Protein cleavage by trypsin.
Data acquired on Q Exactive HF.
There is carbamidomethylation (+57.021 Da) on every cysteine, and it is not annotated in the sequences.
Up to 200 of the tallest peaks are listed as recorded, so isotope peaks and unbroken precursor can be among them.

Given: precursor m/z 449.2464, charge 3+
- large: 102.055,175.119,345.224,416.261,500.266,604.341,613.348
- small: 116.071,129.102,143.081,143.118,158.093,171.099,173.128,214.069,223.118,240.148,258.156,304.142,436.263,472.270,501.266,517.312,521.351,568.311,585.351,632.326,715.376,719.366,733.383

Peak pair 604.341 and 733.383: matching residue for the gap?
The spacing of 129.042 matches glutamate (E), whose residue mass is 129.043.

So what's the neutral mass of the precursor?
1344.717 Da [(m/z − 1.00728) × 3].

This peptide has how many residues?
A total of 12 residues.

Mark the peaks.
y(1)+ 175.12, y(3)+ 345.22, y(4)+ 416.26, y(5)+ 517.31, y(6)+ 604.34, y(7)+ 733.38, b(2)+ 304.14, b(4)+ 500.27, b(5)+ 613.35, y(1)-NH3+ 158.09, y(7)-H2O+ 715.38, b(4)-CH4SO+ 436.26, a(4)+ 472.27, a(5)+ 585.35, E immonium 102.06, b(4)+ 13C 501.27

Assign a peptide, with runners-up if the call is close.
1) M(+15.99)RPVIESTAGIR	0.99

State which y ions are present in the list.
y1, y3, y4, y5, y6 and y7.

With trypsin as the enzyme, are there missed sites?
It has none.

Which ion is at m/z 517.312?
The peak at m/z 517.312 comes from y(5)+, that is, the last 5 residues (TAGIR), charge 1+.

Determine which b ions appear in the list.
b2, b4 and b5.